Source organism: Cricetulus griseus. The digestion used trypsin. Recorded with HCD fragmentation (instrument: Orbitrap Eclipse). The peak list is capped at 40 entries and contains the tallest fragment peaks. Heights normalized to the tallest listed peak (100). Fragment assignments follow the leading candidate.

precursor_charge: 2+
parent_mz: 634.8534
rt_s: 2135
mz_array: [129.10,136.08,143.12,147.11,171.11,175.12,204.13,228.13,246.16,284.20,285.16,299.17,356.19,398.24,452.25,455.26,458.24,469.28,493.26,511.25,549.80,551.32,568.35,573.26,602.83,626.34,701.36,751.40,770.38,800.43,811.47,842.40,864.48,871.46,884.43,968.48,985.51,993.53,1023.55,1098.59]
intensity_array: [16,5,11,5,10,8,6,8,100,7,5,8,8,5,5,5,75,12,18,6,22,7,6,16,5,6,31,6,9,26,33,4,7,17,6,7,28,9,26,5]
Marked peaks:
175.12 → y1+ +R
246.16 → y2+ +A
458.24 → y4+ +PD
573.26 → y5+ +D
701.36 → y6+ +K
800.43 → y7+ +V
871.46 → y8+ +A
985.51 → y9+ +N
493.26 → y9++
1098.59 → y10+ +I
549.80 → y10++
171.11 → b2+ +GI
284.20 → b3+ +I
398.24 → b4+ +N
469.28 → b5+ +A
568.35 → b6+ +V
811.47 → b8+ +KD
1023.55 → b10+ +PD
968.48 → y9-NH3+
452.25 → b5-NH3+
551.32 → b6-NH3+
143.12 → a2+
626.34 → precursor-NH3++
228.13 → int(IN)
285.16 → int(NAV)
299.17 → int(INA)
Sequences that fit:
1. GIINAVKDPDAR: confident
Calculated mass: 1267.6884 Da | Share of listed intensity explained: 84% | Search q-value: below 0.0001 | Residues the ladder does not order: G1-I2, P9-D10